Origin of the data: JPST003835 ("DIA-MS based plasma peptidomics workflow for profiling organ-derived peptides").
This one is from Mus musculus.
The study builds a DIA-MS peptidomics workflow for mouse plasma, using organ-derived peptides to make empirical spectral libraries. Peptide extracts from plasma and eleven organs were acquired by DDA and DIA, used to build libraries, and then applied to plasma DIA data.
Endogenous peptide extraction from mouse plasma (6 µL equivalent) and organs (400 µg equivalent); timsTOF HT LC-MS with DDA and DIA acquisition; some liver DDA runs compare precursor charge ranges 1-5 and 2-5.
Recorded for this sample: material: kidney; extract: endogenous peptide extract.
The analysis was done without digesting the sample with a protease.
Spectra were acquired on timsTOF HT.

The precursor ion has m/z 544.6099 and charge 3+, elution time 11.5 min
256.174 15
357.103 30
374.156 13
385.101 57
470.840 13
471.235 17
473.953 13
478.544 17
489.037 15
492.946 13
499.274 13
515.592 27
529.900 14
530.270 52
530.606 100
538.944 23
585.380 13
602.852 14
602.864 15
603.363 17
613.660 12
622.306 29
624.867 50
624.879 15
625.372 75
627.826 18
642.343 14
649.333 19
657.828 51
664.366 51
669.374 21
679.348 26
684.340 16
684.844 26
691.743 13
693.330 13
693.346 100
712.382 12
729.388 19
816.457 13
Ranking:
1. RVPQSTKAEMDAAVE (90%)
Modified residues: none; Theoretical neutral mass: 1630.7985 Da; Error: +5.8 ppm; Backbone bonds with an ion: 6 of 14; Observed mass: 1630.808 Da
Interpreted peaks: 693.346 (b13 2+), 657.828 (b12 2+), 622.306 (b11 2+), 684.844 (b13-NH3 2+), 669.374 (b6), 684.340 (b13-H2O 2+), 256.174 (b2), 499.274 (b9 2+)